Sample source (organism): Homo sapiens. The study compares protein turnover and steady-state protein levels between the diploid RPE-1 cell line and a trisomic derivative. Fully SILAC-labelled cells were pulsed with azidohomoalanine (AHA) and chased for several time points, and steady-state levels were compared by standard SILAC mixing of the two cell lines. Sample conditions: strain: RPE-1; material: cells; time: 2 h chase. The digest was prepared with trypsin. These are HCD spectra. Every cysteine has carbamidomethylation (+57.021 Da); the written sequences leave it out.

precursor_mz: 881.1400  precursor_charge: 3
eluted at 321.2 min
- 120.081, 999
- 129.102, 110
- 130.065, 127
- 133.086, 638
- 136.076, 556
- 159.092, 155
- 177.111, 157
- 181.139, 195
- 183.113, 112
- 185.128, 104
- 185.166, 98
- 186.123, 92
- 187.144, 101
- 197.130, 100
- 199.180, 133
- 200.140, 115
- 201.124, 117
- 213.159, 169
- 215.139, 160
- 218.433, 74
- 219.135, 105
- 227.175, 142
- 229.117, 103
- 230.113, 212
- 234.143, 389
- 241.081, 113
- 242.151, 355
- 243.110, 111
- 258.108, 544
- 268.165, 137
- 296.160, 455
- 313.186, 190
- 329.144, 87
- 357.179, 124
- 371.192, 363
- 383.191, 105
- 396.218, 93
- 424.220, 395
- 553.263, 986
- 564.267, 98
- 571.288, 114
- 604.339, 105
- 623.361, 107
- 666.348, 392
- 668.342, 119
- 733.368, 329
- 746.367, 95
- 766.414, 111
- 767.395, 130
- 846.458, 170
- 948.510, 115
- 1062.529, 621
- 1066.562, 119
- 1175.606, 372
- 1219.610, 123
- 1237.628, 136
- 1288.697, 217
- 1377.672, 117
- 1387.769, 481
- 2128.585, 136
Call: QALQELTQN(deam)QVVLLDTLEQEISK
Confidence: toss-up, 40%
Competing matches: QALQELTQ(deam)NQVVLLDTLEQEISK - long shot, 20%; QALQELTQNQ(deam)VVLLDTLEQEISK - long shot, 15%
Neutral mass: 2640.398 Da
Fragment ions (first sequence):
- 120.081, 999 (unknown)
- 129.102, 110 (y1-H2O)
- 130.065, 127 (unknown)
- 133.086, 638 (unknown)
- 136.076, 556 (unknown)
- 159.092, 155 (unknown)
- 177.111, 157 (unknown)
- 181.139, 195 (unknown)
- 183.113, 112 (internal IS-H2O)
- 185.128, 104 (internal AL)
- 185.166, 98 (internal VL-CO)
- 186.123, 92 (unknown)
- 187.144, 101 (internal LT-CO)
- 197.130, 100 (internal LT-H2O)
- 199.180, 133 (internal LL-CO)
- 200.140, 115 (unknown)
- 201.124, 117 (internal IS)
- 213.159, 169 (internal VL)
- 215.139, 160 (internal LT)
- 218.433, 74 (unknown)
- 219.135, 105 (unknown)
- 227.175, 142 (internal LL)
- 229.117, 103 (internal LD)
- 230.113, 212 (internal TQ)
- 234.143, 389 (y2)
- 241.081, 113 (unknown)
- 242.151, 355 (internal LQ)
- 243.110, 111 (unknown)
- 258.108, 544 (internal QE)
- 268.165, 137 (unknown)
- 296.160, 455 (b3-NH3)
- 313.186, 190 (b3)
- 329.144, 87 (unknown)
- 357.179, 124 (unknown)
- 371.192, 363 (internal LQE)
- 383.191, 105 (unknown)
- 396.218, 93 (unknown)
- 424.220, 395 (b4-NH3)
- 553.263, 986 (b5-NH3)
- 564.267, 98 (unknown)
- 571.288, 114 (unknown)
- 604.339, 105 (y5)
- 623.361, 107 (unknown)
- 666.348, 392 (b6-NH3)
- 668.342, 119 (unknown)
- 733.368, 329 (y6)
- 746.367, 95 (unknown)
- 766.414, 111 (b7-H2O)
- 767.395, 130 (b7-NH3)
- 846.458, 170 (y7)
- 948.510, 115 (unknown)
- 1062.529, 621 (y9)
- 1066.562, 119 (unknown)
- 1175.606, 372 (y10)
- 1219.610, 123 (unknown)
- 1237.628, 136 (b11-NH3)
- 1288.697, 217 (y11)
- 1377.672, 117 (unknown)
- 1387.769, 481 (y12)
- 2128.585, 136 (unknown)